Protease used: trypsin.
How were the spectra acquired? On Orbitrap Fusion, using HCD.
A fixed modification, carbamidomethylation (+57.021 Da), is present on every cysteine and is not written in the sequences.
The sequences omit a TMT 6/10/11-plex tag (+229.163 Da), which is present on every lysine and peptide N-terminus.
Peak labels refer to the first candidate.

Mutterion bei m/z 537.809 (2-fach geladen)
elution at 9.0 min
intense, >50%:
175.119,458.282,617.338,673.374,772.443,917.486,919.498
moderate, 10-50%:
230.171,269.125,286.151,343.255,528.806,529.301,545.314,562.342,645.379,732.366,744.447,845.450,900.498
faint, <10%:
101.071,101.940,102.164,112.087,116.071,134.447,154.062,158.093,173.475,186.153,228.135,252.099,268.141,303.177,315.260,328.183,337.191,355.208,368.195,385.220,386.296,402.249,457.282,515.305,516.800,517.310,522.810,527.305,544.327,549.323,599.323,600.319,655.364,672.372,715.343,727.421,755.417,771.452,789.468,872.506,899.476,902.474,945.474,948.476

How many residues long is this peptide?
The peptide has 7 residues.

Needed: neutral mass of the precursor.
First m/z − 1.00728, then × 2: 1073.603 Da.

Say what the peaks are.
175.119,y1
303.177,y2
402.249,y3
617.338,y5
732.366,y6
343.255,b1
458.282,b2
545.314,b3
673.374,b4
772.443,b5
900.498,b6
158.093,y1-17
286.151,y2-17
385.220,y3-17
599.323,y5-18
715.343,y6-17
527.305,b3-18
655.364,b4-18
755.417,b5-17
315.260,a1
645.379,a4
744.447,a5
872.506,a6
528.806,precursor-18(2+)
529.301,precursor-17(2+)
228.135,internal QV
101.071,imm Q
112.087,imm R-17
230.171,intact tag

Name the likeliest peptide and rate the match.
  LDSQVQR (very strong)

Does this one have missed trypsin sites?
No site was missed.

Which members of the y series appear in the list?
y1, y2, y3, y5 and y6.